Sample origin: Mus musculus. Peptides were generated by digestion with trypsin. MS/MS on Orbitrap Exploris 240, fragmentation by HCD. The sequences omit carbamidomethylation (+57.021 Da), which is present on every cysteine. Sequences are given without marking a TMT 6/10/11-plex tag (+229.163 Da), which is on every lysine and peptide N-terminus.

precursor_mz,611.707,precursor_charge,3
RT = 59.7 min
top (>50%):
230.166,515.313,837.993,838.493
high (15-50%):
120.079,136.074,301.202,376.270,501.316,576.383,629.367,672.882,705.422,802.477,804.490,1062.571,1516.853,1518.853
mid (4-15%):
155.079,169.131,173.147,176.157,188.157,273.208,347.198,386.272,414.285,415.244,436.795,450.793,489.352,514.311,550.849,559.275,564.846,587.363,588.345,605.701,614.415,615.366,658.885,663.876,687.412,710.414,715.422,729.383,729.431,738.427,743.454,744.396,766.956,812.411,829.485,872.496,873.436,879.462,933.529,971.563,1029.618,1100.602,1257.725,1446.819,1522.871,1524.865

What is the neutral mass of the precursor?
(m/z − 1.00728) × 3 = 1832.099 Da.

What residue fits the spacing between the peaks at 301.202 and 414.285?
That is a gap of 113.083, so it matches leucine or isoleucine (L/I) (residue mass 113.084).

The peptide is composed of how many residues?
Residue count: 10.

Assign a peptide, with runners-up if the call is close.
ALKEEVESLK
Confidence in the match: 99%

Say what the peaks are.
  376.270 y1 +K
  489.352 y2 +L
  576.383 y3 +S
  705.422 y4 +E
  804.490 y5 +V
  933.529 y6 +E
  1062.571 y7 +E
  710.414 y8^2+ +K
  766.956 y9^2+ +L
  301.202 b1 +A
  414.285 b2 +L
  386.272 b3^2+ +K
  450.793 b4^2+ +E
  1029.618 b5 +E
  515.313 b5^2+
  564.846 b6^2+ +V
  1257.725 b7 +E
  629.367 b7^2+
  672.882 b8^2+ +S
  687.412 y4-18
  663.876 b8-18^2+
  273.208 a1
  605.701 prec-18^3+
  230.166 whole tag